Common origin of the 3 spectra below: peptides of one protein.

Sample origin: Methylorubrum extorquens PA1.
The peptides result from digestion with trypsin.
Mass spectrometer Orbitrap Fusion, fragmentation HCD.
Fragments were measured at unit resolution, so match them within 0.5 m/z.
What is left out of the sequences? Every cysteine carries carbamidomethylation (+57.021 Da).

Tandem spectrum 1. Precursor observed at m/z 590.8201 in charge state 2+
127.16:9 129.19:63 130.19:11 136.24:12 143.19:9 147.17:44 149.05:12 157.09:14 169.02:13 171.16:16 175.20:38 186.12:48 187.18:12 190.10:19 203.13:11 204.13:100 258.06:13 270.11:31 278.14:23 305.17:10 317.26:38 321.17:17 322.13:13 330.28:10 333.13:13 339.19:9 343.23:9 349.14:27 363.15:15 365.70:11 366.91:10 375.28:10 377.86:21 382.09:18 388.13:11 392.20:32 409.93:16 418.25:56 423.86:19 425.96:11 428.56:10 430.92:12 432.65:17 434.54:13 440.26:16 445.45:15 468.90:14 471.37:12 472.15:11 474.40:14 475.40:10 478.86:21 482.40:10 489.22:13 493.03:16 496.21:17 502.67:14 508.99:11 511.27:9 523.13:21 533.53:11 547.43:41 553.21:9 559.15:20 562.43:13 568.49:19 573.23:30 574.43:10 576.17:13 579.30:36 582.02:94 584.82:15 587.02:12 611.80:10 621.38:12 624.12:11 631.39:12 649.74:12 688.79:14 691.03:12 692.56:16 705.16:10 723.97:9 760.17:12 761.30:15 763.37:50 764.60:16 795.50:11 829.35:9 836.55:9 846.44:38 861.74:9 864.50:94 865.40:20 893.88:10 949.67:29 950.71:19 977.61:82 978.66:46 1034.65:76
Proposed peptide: RYSGDLATLGK
Match confidence: 0.99
Fragment annotation:
147.17  y1
204.13  y2
317.26  y3
418.25  y4
579.30  b5
763.37  b7
864.50  b8
977.61  b9
1034.65  b10
186.12  y2-18
471.37  y5-18
846.44  b8-18
129.19  a1
582.02  precursor-18^2
136.24  imm Y
865.40  b8 M+1
978.66  b9 M+1

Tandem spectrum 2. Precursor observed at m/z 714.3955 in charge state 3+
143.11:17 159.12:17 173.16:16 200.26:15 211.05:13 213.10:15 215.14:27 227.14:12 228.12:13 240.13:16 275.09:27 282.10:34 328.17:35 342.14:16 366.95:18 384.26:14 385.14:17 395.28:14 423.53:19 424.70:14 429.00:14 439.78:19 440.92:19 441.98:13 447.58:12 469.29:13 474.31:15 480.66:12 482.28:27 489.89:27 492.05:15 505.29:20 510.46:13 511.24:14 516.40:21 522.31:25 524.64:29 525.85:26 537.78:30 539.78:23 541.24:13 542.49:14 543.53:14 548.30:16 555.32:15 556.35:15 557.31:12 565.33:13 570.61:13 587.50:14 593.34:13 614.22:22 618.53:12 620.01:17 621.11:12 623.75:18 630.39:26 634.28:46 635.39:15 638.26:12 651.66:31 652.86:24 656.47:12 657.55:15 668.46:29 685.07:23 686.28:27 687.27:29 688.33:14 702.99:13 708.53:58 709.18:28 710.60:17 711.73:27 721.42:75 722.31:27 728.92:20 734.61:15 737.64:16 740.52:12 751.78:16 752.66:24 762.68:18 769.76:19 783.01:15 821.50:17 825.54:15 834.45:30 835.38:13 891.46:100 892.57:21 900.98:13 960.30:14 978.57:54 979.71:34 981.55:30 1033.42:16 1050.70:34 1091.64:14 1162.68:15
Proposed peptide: VDLLNITPLALSGLSETEAGK
Match confidence: 0.99
Fragment annotation:
505.29  y5
634.28  y6
721.42  y7
834.45  y8
891.46  y9
978.57  y10
489.89  y10^2
1091.64  y11
1162.68  y12
737.64  y15^2
215.14  b2
328.17  b3
555.32  b5
668.46  b6
1050.70  b10
708.53  precursor-18^3
635.39  y6 M+1
722.31  y7 M+1
835.38  y8 M+1
892.57  y9 M+1

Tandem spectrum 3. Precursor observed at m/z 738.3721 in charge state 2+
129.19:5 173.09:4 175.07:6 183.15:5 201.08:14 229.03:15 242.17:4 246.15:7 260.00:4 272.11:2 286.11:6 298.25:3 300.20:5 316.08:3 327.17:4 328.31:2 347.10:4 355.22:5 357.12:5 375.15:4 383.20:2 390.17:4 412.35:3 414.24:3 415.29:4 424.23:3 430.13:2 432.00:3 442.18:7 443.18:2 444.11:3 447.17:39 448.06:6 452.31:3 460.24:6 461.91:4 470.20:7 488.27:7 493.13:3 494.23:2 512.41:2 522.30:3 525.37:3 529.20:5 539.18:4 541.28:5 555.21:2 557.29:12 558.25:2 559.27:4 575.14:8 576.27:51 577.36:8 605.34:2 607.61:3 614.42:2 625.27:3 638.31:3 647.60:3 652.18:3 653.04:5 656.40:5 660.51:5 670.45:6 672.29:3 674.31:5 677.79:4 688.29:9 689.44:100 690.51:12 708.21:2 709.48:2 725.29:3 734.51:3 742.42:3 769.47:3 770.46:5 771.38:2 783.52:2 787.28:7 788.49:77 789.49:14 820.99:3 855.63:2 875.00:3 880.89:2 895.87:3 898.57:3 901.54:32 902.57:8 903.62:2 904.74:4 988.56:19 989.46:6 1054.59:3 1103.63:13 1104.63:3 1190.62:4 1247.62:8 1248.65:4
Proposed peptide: LDGSDSLVIEGGSAR
Match confidence: 0.99
Fragment annotation:
175.07  y1
246.15  y2
390.17  y4
447.17  y5
576.27  y6
689.44  y7
788.49  y8
901.54  y9
988.56  y10
1103.63  y11
1190.62  y12
1247.62  y13
229.03  b2
286.11  b3
488.27  b5
575.14  b6
688.29  b7
787.28  b8
559.27  y6-17
672.29  y7-17
355.22  b4-18
470.20  b5-18
557.29  b6-18
201.08  a2
460.24  a5
448.06  y5 M+1
577.36  y6 M+1
690.51  y7 M+1
789.49  y8 M+1
902.57  y9 M+1
989.46  y10 M+1
1104.63  y11 M+1
1248.65  y13 M+1

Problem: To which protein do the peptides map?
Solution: Formylmethanofuran dehydrogenase subunit C (Mext_1824, A0ABF7PFK3).

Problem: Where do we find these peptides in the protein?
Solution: VDLLNITPLALSGLSETEAGK (14-34), LDGSDSLVIEGGSAR (54-68), RYSGDLATLGK (248-258).

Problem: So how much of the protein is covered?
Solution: Of the 265 residues in the protein, the peptides cover 47, or 18%.